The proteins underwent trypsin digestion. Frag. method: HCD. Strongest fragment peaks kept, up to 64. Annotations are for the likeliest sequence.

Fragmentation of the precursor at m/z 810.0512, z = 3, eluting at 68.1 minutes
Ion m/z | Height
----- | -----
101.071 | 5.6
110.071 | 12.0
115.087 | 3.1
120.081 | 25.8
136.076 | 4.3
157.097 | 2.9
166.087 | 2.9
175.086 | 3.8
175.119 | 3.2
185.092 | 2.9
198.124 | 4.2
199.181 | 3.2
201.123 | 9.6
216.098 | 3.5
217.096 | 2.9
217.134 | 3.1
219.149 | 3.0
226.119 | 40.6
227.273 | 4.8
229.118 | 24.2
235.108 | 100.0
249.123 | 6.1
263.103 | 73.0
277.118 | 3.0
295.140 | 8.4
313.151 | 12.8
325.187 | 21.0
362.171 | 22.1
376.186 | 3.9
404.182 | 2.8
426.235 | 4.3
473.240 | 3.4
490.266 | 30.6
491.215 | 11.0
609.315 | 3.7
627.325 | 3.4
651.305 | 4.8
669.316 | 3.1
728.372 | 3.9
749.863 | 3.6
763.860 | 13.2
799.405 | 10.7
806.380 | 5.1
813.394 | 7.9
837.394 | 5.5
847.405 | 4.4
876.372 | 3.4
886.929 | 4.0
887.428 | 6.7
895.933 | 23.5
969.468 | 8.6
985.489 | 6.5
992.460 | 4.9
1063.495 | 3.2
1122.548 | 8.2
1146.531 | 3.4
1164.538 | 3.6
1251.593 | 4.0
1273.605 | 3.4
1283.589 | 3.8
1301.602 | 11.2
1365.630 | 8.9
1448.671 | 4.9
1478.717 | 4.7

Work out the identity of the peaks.
166.087 y1+ +F | 490.266 y4+ +PQV | 627.325 y5+ +H | 728.372 y6+ +T | 799.405 y7+ +A | 985.489 y8+ +W | 1122.548 y9+ +H | 1251.593 y10+ +E | 1365.630 y11+ +N | 1478.717 y12+ +I | 847.405 y14++ +SQ | 895.933 y15++ +P | 969.468 y16++ +F | 263.103 b2+ +DF | 362.171 b3+ +V | 491.215 b4+ +E | 376.186 y3-NH3+ | 473.240 y4-NH3+ | 886.929 y15-H2O++ | 887.428 y15-NH3++ | 235.108 a2+ | 157.097 PS-CO internal | 185.092 PS internal | 198.124 PQ-CO internal | 201.123 VE-CO internal | 216.098 SQ internal | 226.119 PQ internal | 229.118 VE internal | 249.123 EF-CO internal | 277.118 EF internal | 295.140 PSQ-H2O internal | 313.151 PSQ internal | 325.187 PQV internal | 426.235 PSQI internal | 669.316 PSQINE internal | 101.071 immonium Q | 110.071 immonium H | 120.081 immonium F

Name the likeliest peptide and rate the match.
DFVEFPSQINEHWATHPQVF
Estimated probability: 0.99
Alternatives: none